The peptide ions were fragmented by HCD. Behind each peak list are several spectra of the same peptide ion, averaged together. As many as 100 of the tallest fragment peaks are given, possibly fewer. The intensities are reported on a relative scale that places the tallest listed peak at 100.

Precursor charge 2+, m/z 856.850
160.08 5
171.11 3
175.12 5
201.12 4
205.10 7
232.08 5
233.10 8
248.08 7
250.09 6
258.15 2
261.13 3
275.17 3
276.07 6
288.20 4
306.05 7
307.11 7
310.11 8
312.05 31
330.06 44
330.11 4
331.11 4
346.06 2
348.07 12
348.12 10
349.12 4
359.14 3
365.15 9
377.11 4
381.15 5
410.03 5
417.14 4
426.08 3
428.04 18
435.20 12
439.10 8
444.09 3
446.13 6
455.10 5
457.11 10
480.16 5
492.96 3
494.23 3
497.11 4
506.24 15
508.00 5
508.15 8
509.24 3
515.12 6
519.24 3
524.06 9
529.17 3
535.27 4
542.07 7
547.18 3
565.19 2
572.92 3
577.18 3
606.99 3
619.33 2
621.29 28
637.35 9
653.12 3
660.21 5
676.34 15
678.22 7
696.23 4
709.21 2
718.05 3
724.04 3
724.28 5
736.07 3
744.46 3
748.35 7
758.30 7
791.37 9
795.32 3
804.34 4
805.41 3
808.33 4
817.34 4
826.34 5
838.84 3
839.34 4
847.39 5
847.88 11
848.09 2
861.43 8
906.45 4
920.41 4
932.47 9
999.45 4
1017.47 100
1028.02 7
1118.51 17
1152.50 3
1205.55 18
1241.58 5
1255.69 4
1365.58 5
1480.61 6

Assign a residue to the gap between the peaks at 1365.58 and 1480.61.
For a gap of 115.03, the match is aspartate (D), with residue mass 115.03.

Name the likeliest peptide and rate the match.
1) MTDC(+57.02)STPEDGLAC(+57.02)QK, 99%

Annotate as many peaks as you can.
205.10 a2 | 233.10 b2 | 258.15 y2-NH3 | 275.17 y2 | 330.11 b3-H2O | 331.11 internal C(+57.02)ST-H2O | 348.12 b3 | 349.12 internal C(+57.02)ST | 377.11 internal TDC(+57.02) | 435.20 y3 | 480.16 a4 | 506.24 y4 | 508.15 b4 | 509.24 y9++ | 577.18 b5-H2O | 619.33 y5 | 676.34 y6 | 678.22 b6-H2O | 696.23 b6 | 791.37 y7 | 920.41 y8 | 999.45 y9-H2O | 1017.47 y9 | 1118.51 y10 | 1205.55 y11 | 1365.58 y12 | 1480.61 y13